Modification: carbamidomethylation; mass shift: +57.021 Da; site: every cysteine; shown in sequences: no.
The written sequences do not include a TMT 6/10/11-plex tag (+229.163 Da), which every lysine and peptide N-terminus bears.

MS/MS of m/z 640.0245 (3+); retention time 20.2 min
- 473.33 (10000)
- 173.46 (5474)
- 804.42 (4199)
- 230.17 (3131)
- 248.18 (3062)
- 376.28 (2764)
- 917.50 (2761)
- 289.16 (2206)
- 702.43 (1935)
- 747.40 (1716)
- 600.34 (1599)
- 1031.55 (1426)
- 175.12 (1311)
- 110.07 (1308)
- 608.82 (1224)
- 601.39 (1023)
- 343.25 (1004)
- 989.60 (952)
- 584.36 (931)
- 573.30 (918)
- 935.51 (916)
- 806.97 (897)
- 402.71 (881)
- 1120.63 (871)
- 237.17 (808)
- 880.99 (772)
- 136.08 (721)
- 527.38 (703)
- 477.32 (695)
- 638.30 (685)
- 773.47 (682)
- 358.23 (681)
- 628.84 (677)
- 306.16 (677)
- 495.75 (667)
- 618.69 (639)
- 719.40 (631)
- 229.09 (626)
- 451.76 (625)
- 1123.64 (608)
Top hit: QQNFGLNNATQPK
Confidence: secure, 99%
Mods: only the fixed ones
Molecular formula: C78[13C]8H138N22[15N]2O25
Calculated mass: 1917.0474 Da
Precursor mass error: +2.2 ppm
Bonds covered: 11 of 12
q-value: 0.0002
From protein: Dynein axonemal intermediate chain 4 (DNAI4, Q5VTH9)
Position in protein: 52-64
Precursor neutral mass: 1917.052 Da
Residues the ladder does not order: Q2-N3
Interpreted peaks: 229.09 = int(NN); 230.17 = intact tag; 237.17 = y2(2+); 358.23 = b1; 376.28 = y1; 473.33 = y2; 584.36 = y3-NH3; 600.34 = b3; 601.39 = y3; 702.43 = y4; 719.40 = a4; 747.40 = b4; 773.47 = y5; 804.42 = b5; 917.50 = b6; 1031.55 = b7

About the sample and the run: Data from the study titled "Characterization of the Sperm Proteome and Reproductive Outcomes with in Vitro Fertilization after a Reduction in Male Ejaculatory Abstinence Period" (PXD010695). The sample under study is from Homo sapiens. The sample: material: sperm from semen; clinical group: normal. Proteolysis: trypsin. Fragment spectra were generated by HCD and measured on Orbitrap Fusion.